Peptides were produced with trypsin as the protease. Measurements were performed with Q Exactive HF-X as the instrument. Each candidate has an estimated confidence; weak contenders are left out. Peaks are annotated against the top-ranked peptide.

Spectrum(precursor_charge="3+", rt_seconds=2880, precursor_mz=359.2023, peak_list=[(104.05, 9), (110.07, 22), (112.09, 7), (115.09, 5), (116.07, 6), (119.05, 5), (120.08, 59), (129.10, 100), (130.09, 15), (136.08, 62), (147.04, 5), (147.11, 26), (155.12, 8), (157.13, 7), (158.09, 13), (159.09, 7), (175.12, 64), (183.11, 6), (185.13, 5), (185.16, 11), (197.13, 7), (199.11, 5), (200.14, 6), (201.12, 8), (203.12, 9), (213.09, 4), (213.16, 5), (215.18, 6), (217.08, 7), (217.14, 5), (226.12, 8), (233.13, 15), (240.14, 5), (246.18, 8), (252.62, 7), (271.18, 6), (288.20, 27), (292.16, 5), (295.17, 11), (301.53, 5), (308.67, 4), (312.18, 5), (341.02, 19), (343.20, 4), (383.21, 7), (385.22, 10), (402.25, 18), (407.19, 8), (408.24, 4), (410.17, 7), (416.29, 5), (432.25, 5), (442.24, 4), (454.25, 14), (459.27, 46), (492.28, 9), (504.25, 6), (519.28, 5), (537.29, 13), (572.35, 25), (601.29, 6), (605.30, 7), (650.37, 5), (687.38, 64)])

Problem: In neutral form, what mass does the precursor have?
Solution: Neutral mass: 1074.585 Da; formula: (m/z − 1.00728) × 3.

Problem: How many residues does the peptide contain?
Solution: The peptide has 9 residues.

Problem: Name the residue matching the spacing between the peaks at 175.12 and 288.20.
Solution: It works out to 113.08, which fits leucine or isoleucine (L/I) (residue mass 113.08).

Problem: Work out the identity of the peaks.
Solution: 175.12 y1 | 288.20 y2 | 402.25 y3 | 459.27 y4 | 572.35 y5 | 687.38 y6 | 408.24 y7++ | 504.25 b4 | 252.62 b4++ | 158.09 y1-NH3 | 271.18 y2-NH3 | 385.22 y3-NH3 | 442.24 y4-NH3 | 233.13 a2 | 292.16 int YK | 407.19 int YKD | 112.09 immonium R-NH3 | 136.08 immonium Y

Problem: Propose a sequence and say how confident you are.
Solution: PYKDLGNLR
Reliability: 99%

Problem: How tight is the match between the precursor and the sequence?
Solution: Calc. m/z 359.2013, error +2.7 ppm.

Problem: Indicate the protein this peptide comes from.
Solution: Eukaryotic translation initiation factor 3 subunit B (DPMN_035275, A0A9D4M701, Dreissena polymorpha), residues 168 to 176.

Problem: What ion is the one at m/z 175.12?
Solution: Ion y1 is the peak at m/z 175.12: the last residue (R), charge 1+.